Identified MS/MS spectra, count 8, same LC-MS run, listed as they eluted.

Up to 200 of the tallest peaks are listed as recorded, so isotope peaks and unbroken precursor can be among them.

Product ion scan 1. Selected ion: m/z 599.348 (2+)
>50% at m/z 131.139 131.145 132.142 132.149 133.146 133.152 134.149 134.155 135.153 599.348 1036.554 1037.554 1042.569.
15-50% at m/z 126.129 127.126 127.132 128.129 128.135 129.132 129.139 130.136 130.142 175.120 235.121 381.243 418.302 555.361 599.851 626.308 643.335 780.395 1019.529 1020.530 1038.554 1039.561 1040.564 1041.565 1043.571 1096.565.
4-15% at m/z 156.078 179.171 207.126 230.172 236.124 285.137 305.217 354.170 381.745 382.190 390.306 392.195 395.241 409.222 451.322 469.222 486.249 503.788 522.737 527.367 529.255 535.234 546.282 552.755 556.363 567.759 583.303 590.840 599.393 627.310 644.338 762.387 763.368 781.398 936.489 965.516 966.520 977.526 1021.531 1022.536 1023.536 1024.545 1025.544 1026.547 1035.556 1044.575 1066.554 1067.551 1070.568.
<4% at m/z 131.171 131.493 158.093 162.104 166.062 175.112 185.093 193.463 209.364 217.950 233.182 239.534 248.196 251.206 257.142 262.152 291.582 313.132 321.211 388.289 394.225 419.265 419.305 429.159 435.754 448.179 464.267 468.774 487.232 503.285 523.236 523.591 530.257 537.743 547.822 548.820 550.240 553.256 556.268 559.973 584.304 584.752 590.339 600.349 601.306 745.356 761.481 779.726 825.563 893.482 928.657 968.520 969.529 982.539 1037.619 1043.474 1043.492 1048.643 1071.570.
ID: [+304.2071]-LHPHFSR 0.99
Assigned peaks: 126.129 reporter ion | 127.126 reporter ion | 127.132 reporter ion | 128.129 reporter ion | 128.135 reporter ion | 129.132 reporter ion | 129.139 reporter ion | 130.136 reporter ion | 130.142 reporter ion | 131.139 reporter ion | 131.145 reporter ion | 132.142 reporter ion | 132.149 reporter ion | 133.146 reporter ion | 133.152 reporter ion | 134.149 reporter ion | 134.155 reporter ion | 135.153 reporter ion | 158.093 y1-NH3 | 175.120 y1 | 262.152 y2 | 305.217 whole tag | 382.190 y6-NH3 2+ | 390.306 a1 | 392.195 y3-NH3 | 395.241 b4 2+ | 409.222 y3 | 418.302 b1 | 419.305 b1 iso1 | 468.774 b5 2+ | 469.222 int. PHFS | 503.285 b6-H2O 2+ | 527.367 a2 | 529.255 y4-NH3 | 530.257 y4-NH3 iso1 | 546.282 y4 | 555.361 b2 | 556.363 b2 iso1 | 590.339 precursor-H2O 2+ | 590.840 precursor-NH3 2+ | 599.348 precursor 2+ | 599.851 precursor 2+ iso1 | 600.349 precursor 2+ iso2 | 626.308 y5-NH3 | 627.310 y5-NH3 iso1 | 643.335 y5 | 644.338 y5 iso1 | 762.387 y6-H2O | 763.368 y6-NH3 | 780.395 y6 | 781.398 y6 iso1

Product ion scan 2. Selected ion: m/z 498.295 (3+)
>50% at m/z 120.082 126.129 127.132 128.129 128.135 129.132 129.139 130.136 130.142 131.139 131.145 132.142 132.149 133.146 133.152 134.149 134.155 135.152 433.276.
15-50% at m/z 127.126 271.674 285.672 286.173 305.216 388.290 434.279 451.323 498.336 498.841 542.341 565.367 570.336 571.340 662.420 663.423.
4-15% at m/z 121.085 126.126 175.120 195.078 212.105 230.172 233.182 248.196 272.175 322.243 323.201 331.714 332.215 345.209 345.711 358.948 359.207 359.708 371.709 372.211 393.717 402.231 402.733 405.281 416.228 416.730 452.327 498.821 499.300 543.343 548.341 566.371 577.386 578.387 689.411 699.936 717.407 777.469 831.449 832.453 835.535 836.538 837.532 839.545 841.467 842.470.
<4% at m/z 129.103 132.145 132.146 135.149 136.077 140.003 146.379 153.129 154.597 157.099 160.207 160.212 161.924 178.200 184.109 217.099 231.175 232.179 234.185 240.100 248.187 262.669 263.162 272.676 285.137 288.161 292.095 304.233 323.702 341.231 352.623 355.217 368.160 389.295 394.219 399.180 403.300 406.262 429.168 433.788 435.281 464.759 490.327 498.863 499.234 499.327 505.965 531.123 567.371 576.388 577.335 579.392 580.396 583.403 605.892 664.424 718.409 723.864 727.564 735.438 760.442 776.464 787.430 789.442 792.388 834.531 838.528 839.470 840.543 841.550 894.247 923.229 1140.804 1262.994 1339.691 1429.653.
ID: [+304.2071]-QHFNPNK[+304.2071] 0.90
Assigned peaks: 120.082 F immonium | 121.085 F immonium iso1 | 126.126 reporter ion | 126.129 reporter ion | 127.126 reporter ion | 127.132 reporter ion | 128.129 reporter ion | 128.135 reporter ion | 129.132 reporter ion | 129.139 reporter ion | 130.136 reporter ion | 130.142 reporter ion | 131.139 reporter ion | 131.145 reporter ion | 132.142 reporter ion | 132.145 reporter ion | 132.146 reporter ion | 132.149 reporter ion | 133.146 reporter ion | 133.152 reporter ion | 134.149 reporter ion | 134.155 reporter ion | 135.149 reporter ion | 135.152 reporter ion | 184.109 int. NP-CO | 212.105 int. NP | 285.137 int. HF | 285.672 b2 2+ | 286.173 b2 2+ iso1 | 305.216 whole tag | 323.201 y3-NH3 2+ | 323.702 y3-NH3 2+ iso1 | 331.714 y3 2+ | 332.215 y3 2+ iso1 | 359.207 b3 2+ | 359.708 b3 2+ iso1 | 399.180 int. HFN | 405.281 a1 | 416.228 b4 2+ | 416.730 b4 2+ iso1 | 433.276 b1 | 434.279 b1 iso1 | 435.281 b1 iso2 | 451.323 y1 | 452.327 y1 iso1 | 464.759 b5 2+ | 542.341 a2 | 543.343 a2 iso1 | 548.341 y2-NH3 | 565.367 y2 | 566.371 y2 iso1 | 567.371 y2 iso2 | 570.336 b2 | 571.340 b2 iso1 | 662.420 y3 | 663.423 y3 iso1 | 664.424 y3 iso2 | 689.411 a3 | 717.407 b3 | 718.409 b3 iso1 | 776.464 y4 | 831.449 b4 | 832.453 b4 iso1

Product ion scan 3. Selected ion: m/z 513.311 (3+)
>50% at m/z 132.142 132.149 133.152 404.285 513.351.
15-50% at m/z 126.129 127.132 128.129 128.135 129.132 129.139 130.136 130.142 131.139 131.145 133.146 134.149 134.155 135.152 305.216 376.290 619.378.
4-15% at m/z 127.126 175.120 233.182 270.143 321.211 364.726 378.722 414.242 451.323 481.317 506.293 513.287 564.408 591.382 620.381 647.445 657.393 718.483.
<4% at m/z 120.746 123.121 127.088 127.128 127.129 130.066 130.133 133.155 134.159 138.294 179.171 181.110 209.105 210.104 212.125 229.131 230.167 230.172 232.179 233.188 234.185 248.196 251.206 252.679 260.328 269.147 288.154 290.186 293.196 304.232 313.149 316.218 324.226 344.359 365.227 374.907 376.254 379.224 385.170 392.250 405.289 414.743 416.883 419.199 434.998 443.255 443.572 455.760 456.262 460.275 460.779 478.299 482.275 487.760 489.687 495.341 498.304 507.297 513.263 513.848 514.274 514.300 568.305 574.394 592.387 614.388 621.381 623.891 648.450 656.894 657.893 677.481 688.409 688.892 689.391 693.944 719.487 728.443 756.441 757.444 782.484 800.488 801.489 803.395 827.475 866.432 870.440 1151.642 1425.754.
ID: [+304.2071]-SNLHAM[+15.9949]IK[+304.2071] 0.99
Assigned peaks: 126.129 reporter ion | 127.126 reporter ion | 127.128 reporter ion | 127.129 reporter ion | 127.132 reporter ion | 128.129 reporter ion | 128.135 reporter ion | 129.132 reporter ion | 129.139 reporter ion | 130.133 reporter ion | 130.136 reporter ion | 130.142 reporter ion | 131.139 reporter ion | 131.145 reporter ion | 132.142 reporter ion | 132.149 reporter ion | 133.146 reporter ion | 133.152 reporter ion | 133.155 reporter ion | 134.149 reporter ion | 134.155 reporter ion | 134.159 reporter ion | 135.152 reporter ion | 305.216 whole tag | 378.722 b4 2+ | 379.224 b4 2+ iso1 | 392.250 b1 | 414.242 b5 2+ | 414.743 b5 2+ iso1 | 451.323 y1 | 460.275 y5 2+ | 460.779 y5 2+ iso1 | 478.299 a2 | 487.760 b6 2+ | 506.293 b2 | 507.297 b2 iso1 | 564.408 y2 | 591.382 a3 | 592.387 a3 iso1 | 619.378 b3 | 620.381 b3 iso1 | 621.381 b3 iso2 | 647.445 y3-CH4SO | 648.450 y3-CH4SO iso1 | 718.483 y4-CH4SO | 719.487 y4-CH4SO iso1 | 728.443 a4 | 756.441 b4 | 757.444 b4 iso1 | 782.484 y4 | 827.475 b5

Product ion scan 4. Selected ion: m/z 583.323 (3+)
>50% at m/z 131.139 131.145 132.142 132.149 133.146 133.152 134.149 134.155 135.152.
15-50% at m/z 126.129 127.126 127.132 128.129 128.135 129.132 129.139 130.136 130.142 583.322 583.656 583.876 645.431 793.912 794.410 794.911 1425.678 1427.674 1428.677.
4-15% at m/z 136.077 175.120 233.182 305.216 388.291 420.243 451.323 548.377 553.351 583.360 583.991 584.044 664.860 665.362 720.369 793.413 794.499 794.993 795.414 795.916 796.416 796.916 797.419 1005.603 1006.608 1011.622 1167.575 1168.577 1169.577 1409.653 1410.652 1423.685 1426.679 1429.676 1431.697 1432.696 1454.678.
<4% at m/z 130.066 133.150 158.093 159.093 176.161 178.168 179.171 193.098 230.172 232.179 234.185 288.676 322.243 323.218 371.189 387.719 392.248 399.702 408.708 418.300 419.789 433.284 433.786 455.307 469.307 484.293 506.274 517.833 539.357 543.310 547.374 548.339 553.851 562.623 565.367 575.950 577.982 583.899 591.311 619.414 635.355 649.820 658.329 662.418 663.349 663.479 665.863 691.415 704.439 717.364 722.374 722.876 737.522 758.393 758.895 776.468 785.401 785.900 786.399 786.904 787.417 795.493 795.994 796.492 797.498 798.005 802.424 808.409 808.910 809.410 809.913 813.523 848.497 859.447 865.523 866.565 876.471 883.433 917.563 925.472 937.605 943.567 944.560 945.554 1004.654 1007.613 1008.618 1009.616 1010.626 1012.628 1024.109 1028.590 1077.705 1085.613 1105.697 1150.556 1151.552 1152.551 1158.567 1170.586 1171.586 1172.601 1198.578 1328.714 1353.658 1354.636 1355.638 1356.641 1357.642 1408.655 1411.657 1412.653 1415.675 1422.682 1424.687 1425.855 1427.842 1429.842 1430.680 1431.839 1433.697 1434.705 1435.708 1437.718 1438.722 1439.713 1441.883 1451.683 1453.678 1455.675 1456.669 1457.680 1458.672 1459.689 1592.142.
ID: [+304.2071]-DGWGYGSNK[+304.2071]R 0.90
Assigned peaks: 126.129 reporter ion | 127.126 reporter ion | 127.132 reporter ion | 128.129 reporter ion | 128.135 reporter ion | 129.132 reporter ion | 129.139 reporter ion | 130.136 reporter ion | 130.142 reporter ion | 131.139 reporter ion | 131.145 reporter ion | 132.142 reporter ion | 132.149 reporter ion | 133.146 reporter ion | 133.150 reporter ion | 133.152 reporter ion | 134.149 reporter ion | 134.155 reporter ion | 135.152 reporter ion | 136.077 Y immonium | 158.093 y1-NH3 | 159.093 W immonium | 175.120 y1 | 305.216 whole tag | 392.248 a1 | 420.243 b1 | 543.310 y7 2+ | 583.322 precursor 3+ | 583.656 precursor 3+ iso1 | 583.991 precursor 3+ iso2 | 635.355 a3 | 663.349 b3 | 664.860 y9 2+ | 665.362 y9 2+ iso1 | 665.863 y9 2+ iso2 | 704.439 y3-NH3 | 720.369 b4 | 787.417 b9 2+ | 848.497 y5-NH3 | 865.523 y5 | 883.433 b5 | 1028.590 y6 | 1085.613 y7 | 1328.714 y9

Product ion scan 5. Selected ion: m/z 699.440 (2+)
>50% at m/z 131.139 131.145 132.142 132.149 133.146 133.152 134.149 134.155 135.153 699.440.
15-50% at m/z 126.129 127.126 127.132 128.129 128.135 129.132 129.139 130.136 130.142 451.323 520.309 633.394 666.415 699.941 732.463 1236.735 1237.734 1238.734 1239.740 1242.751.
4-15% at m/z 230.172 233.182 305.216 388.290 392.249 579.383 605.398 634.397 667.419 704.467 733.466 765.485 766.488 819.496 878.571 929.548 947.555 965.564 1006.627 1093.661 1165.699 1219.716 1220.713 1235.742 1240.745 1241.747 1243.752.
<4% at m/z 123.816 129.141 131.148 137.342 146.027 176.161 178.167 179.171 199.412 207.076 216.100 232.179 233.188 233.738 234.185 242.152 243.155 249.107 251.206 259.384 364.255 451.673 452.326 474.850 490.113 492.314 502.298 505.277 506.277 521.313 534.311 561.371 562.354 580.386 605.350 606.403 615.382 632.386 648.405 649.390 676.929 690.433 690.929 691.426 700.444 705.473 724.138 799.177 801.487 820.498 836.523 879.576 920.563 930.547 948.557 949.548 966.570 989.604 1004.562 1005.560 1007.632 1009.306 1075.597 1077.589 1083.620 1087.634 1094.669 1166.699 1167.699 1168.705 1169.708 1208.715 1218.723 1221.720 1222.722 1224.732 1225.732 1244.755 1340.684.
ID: [+304.2071]-SQLVSQK[+304.2071] 0.99
Assigned peaks: 126.129 reporter ion | 127.126 reporter ion | 127.132 reporter ion | 128.129 reporter ion | 128.135 reporter ion | 129.132 reporter ion | 129.139 reporter ion | 129.141 reporter ion | 130.136 reporter ion | 130.142 reporter ion | 131.139 reporter ion | 131.145 reporter ion | 131.148 reporter ion | 132.142 reporter ion | 132.149 reporter ion | 133.146 reporter ion | 133.152 reporter ion | 134.149 reporter ion | 134.155 reporter ion | 135.153 reporter ion | 216.100 int. SQ | 242.152 int. QL | 305.216 whole tag | 364.255 a1 | 392.249 b1 | 451.323 y1 | 452.326 y1 iso1 | 492.314 a2 | 502.298 b2-H2O | 520.309 b2 | 521.313 b2 iso1 | 561.371 y2-H2O | 562.354 y2-NH3 | 579.383 y2 | 580.386 y2 iso1 | 605.398 a3 | 606.403 a3 iso1 | 615.382 b3-H2O | 633.394 b3 | 634.397 b3 iso1 | 648.405 y3-H2O | 649.390 y3-NH3 | 666.415 y3 | 667.419 y3 iso1 | 690.433 precursor-H2O 2+ | 690.929 precursor-NH3 2+ | 691.426 precursor-NH3 2+ iso1 | 699.440 precursor 2+ | 699.941 precursor 2+ iso1 | 700.444 precursor 2+ iso2 | 704.467 a4 | 705.473 a4 iso1 | 732.463 b4 | 733.466 b4 iso1 | 765.485 y4 | 766.488 y4 iso1 | 801.487 b5-H2O | 819.496 b5 | 820.498 b5 iso1 | 878.571 y5 | 879.576 y5 iso1 | 929.548 b6-H2O | 930.547 b6-H2O iso1 | 947.555 b6 | 948.557 b6 iso1 | 989.604 y6-NH3 | 1006.627 y6 | 1007.632 y6 iso1

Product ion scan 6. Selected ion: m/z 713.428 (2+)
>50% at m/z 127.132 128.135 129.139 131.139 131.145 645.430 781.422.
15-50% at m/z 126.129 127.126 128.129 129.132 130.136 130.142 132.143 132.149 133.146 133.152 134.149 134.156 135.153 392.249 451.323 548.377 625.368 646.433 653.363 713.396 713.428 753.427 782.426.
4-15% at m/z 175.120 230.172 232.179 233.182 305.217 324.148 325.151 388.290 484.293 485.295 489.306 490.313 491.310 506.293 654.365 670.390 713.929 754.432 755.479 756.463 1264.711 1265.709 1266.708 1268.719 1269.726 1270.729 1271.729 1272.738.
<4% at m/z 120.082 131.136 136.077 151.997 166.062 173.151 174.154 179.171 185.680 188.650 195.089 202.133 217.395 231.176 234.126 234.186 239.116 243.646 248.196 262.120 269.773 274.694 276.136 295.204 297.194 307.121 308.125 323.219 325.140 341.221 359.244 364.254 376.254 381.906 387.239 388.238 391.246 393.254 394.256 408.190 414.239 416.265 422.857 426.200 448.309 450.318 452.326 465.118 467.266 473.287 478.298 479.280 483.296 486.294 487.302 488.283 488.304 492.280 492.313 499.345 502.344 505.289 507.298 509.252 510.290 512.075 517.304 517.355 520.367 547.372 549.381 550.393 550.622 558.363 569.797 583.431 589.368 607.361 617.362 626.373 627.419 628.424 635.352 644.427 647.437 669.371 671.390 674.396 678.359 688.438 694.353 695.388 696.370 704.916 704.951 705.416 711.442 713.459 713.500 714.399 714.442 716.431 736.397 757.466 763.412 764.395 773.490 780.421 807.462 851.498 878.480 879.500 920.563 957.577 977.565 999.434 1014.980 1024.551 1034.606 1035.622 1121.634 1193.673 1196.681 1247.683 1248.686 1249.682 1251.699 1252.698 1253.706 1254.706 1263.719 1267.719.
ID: [+304.2071]-SNFQPPK[+304.2071] 0.99
Assigned peaks: 120.082 F immonium | 126.129 reporter ion | 127.126 reporter ion | 127.132 reporter ion | 128.129 reporter ion | 128.135 reporter ion | 129.132 reporter ion | 129.139 reporter ion | 130.136 reporter ion | 130.142 reporter ion | 131.136 reporter ion | 131.139 reporter ion | 131.145 reporter ion | 132.143 reporter ion | 132.149 reporter ion | 133.146 reporter ion | 133.152 reporter ion | 134.149 reporter ion | 134.156 reporter ion | 135.153 reporter ion | 234.126 int. NF-CO | 262.120 int. NF | 276.136 int. FQ | 305.217 whole tag | 364.254 a1 | 392.249 b1 | 393.254 b1 iso1 | 394.256 b1 iso2 | 451.323 y1 | 452.326 y1 iso1 | 478.298 a2 | 488.283 b2-H2O | 506.293 b2 | 507.298 b2 iso1 | 548.377 y2 | 549.381 y2 iso1 | 625.368 a3 | 626.373 a3 iso1 | 627.419 y3-H2O | 628.424 y3-H2O iso1 | 635.352 b3-H2O | 645.430 y3 | 646.433 y3 iso1 | 647.437 y3 iso2 | 653.363 b3 | 654.365 b3 iso1 | 704.916 precursor-NH3 2+ | 705.416 precursor-NH3 2+ iso1 | 713.428 precursor 2+ | 713.929 precursor 2+ iso1 | 753.427 a4 | 754.432 a4 iso1 | 755.479 y4-H2O | 756.463 y4-NH3 | 757.466 y4-NH3 iso1 | 763.412 b4-H2O | 764.395 b4-NH3 | 773.490 y4 | 781.422 b4 | 782.426 b4 iso1 | 878.480 b5 | 920.563 y5 | 1034.606 y6

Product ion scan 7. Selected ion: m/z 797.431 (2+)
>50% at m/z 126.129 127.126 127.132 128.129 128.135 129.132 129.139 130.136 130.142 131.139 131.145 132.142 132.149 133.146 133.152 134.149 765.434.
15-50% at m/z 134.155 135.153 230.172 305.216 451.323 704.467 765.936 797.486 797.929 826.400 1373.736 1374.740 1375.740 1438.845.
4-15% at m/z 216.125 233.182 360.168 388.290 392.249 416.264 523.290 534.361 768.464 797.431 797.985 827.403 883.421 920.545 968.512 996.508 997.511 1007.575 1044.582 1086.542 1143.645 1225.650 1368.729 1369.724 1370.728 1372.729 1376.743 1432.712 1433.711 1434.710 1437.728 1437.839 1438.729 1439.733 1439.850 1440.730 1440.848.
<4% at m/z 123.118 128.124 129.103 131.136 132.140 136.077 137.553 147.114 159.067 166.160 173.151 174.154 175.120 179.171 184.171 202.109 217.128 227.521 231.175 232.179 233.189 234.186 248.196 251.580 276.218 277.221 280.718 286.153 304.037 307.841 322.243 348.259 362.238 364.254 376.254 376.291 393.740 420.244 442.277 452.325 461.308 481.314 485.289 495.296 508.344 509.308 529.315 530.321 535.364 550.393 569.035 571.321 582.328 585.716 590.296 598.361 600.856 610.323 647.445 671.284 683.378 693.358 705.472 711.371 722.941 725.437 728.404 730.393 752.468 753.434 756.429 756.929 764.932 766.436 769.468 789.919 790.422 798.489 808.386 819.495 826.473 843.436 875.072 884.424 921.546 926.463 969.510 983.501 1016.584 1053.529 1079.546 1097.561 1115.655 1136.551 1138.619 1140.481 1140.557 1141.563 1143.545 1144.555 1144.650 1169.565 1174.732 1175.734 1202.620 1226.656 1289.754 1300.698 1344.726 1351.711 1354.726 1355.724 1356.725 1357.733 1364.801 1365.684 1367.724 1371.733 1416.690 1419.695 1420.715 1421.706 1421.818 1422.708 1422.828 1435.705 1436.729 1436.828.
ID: [+304.2071]-SMSTDGLM[+15.9949]K[+304.2071] 0.99
Assigned peaks: 126.129 reporter ion | 127.126 reporter ion | 127.132 reporter ion | 128.124 reporter ion | 128.129 reporter ion | 128.135 reporter ion | 129.132 reporter ion | 129.139 reporter ion | 130.136 reporter ion | 130.142 reporter ion | 131.136 reporter ion | 131.139 reporter ion | 131.145 reporter ion | 132.140 reporter ion | 132.142 reporter ion | 132.149 reporter ion | 133.146 reporter ion | 133.152 reporter ion | 134.149 reporter ion | 134.155 reporter ion | 135.153 reporter ion | 305.216 whole tag | 364.254 a1 | 392.249 b1 | 451.323 y1 | 452.325 y1 iso1 | 495.296 a2 | 523.290 b2 | 534.361 y2-CH4SO | 535.364 y2-CH4SO iso1 | 582.328 a3 | 598.361 y2 | 610.323 b3 | 647.445 y3-CH4SO | 683.378 a4 | 693.358 b4-H2O | 704.467 y4-CH4SO | 705.472 y4-CH4SO iso1 | 711.371 b4 | 765.434 precursor-CH4SO 2+ | 765.936 precursor-CH4SO 2+ iso1 | 766.436 precursor-CH4SO 2+ iso2 | 768.464 y4 | 769.468 y4 iso1 | 797.431 precursor 2+ | 808.386 b5-H2O | 819.495 y5-CH4SO | 826.400 b5 | 827.403 b5 iso1 | 883.421 b6 | 884.424 b6 iso1 | 920.545 y6-CH4SO | 921.546 y6-CH4SO iso1 | 968.512 a7 | 969.510 a7 iso1 | 996.508 b7 | 997.511 b7 iso1 | 1007.575 y7-CH4SO | 1079.546 b8-CH4SO | 1138.619 y8-CH4SO | 1143.545 b8 | 1144.555 b8 iso1 | 1202.620 y8

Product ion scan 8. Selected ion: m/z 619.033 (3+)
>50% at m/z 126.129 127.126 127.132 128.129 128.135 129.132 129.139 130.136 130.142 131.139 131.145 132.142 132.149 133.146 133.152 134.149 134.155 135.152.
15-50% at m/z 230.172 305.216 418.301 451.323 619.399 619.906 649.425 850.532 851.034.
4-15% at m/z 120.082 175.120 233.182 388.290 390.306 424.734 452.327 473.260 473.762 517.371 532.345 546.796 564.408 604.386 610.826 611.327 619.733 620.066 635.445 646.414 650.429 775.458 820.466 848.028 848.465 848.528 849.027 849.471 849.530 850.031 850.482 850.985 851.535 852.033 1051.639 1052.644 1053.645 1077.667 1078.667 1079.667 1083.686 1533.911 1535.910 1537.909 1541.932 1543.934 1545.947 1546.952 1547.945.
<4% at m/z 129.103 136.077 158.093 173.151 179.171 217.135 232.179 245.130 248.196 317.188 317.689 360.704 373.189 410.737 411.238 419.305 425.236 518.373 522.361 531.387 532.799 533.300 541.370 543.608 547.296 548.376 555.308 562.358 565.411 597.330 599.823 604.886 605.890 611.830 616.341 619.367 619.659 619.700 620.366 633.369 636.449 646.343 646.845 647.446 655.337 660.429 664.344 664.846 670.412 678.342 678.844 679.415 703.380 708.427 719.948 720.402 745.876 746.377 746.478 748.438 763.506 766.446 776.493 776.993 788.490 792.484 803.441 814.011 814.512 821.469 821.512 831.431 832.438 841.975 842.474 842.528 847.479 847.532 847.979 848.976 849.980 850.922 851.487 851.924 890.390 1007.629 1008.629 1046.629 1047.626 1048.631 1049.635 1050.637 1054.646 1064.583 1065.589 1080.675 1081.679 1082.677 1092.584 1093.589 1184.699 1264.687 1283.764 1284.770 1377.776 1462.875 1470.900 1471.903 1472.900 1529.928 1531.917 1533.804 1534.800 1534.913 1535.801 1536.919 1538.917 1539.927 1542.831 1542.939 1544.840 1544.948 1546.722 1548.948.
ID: [+304.2071]-RGDSQPFQALK[+304.2071] 0.99
Assigned peaks: 120.082 F immonium | 126.129 reporter ion | 127.126 reporter ion | 127.132 reporter ion | 128.129 reporter ion | 128.135 reporter ion | 129.132 reporter ion | 129.139 reporter ion | 130.136 reporter ion | 130.142 reporter ion | 131.139 reporter ion | 131.145 reporter ion | 132.142 reporter ion | 132.149 reporter ion | 133.146 reporter ion | 133.152 reporter ion | 134.149 reporter ion | 134.155 reporter ion | 135.152 reporter ion | 305.216 whole tag | 317.188 b3 2+ | 317.689 b3 2+ iso1 | 360.704 b4 2+ | 373.189 int. QPF | 424.734 b5 2+ | 425.236 b5 2+ iso1 | 451.323 y1 | 452.327 y1 iso1 | 473.260 b6 2+ | 473.762 b6 2+ iso1 | 546.796 b7 2+ | 547.296 b7 2+ iso1 | 564.408 y2 | 565.411 y2 iso1 | 610.826 b8 2+ | 611.327 b8 2+ iso1 | 611.830 b8 2+ iso2 | 616.341 b3-NH3 | 633.369 b3 | 635.445 y3 | 636.449 y3 iso1 | 646.343 b9 2+ | 646.845 b9 2+ iso1 | 703.380 b4-NH3 | 720.402 b4 | 746.478 y4-NH3 | 763.506 y4 | 820.466 a5 | 821.469 a5 iso1 | 831.431 b5-NH3 | 832.438 b5-NH3 iso1 | 848.465 b5 | 1007.629 y6 | 1008.629 y6 iso1 | 1064.583 a7 | 1065.589 a7 iso1 | 1092.584 b7 | 1093.589 b7 iso1

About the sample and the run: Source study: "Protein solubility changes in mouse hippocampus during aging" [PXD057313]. Species: Mus musculus. The study examines how protein solubility changes in the mouse hippocampus during aging, profiling soluble and insoluble protein fractions. Samples from different ages and fractions were labelled with 18-plex TMT, pooled, and fractionated by basic pH reverse phase chromatography, so each run holds all conditions. The sample: run type: fraction series; material: hippocampus; fraction: 6. Digested with trypsin. These are HCD spectra acquired on Orbitrap Exploris 480.